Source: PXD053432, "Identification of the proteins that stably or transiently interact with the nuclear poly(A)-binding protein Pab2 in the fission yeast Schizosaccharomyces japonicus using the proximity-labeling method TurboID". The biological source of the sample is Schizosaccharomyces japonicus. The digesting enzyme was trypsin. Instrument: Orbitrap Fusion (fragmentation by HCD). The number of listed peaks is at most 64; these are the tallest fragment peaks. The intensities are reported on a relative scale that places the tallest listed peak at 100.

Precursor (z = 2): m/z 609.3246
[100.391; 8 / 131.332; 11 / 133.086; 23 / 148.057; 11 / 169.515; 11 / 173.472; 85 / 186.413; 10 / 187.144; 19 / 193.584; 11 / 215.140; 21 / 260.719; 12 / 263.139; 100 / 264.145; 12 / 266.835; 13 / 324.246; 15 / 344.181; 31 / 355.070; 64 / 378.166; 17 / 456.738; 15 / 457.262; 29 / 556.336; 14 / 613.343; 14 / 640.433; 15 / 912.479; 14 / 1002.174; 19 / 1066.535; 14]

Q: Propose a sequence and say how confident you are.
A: TIEIVAVNDPF
Chance of being right: 99%

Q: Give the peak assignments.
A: a(2) 187.144; b(2) 215.140; y(2) 263.139; b(3) 344.181; y(3) 378.166; b(4) 457.262; b(5) 556.336

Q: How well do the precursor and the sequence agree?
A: The m/z should be 609.3243 in theory, so the error is +0.6 ppm.

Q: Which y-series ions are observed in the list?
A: y2 and y3.